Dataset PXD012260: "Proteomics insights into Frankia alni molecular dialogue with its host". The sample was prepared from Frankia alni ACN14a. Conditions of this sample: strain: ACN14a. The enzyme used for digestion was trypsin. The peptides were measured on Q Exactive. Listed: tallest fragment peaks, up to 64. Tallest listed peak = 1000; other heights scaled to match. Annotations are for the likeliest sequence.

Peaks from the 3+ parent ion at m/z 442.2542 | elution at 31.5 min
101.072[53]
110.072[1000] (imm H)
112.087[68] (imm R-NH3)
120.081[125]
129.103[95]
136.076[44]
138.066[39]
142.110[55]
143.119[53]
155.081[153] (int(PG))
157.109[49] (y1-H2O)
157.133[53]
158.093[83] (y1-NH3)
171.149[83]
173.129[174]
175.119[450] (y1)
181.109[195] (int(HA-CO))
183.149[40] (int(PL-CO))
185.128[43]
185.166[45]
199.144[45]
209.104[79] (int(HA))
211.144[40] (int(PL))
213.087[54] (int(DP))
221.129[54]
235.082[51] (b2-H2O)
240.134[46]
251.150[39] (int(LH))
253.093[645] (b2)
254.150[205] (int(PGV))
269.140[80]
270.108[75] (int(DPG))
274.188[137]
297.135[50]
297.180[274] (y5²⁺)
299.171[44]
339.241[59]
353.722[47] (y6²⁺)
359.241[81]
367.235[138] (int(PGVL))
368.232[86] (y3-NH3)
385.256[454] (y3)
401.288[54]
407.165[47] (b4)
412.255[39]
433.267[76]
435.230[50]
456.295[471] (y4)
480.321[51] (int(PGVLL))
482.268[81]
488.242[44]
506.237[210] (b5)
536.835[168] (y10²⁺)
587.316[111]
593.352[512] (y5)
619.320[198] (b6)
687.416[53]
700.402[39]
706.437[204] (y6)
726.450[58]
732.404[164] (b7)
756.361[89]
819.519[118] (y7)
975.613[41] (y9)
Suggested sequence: HDPGVLLHAPLR
Conf.: 0.99
Also possible: nothing close
Chemical formula: C60H97N19O15; Bond coverage: 9 of 11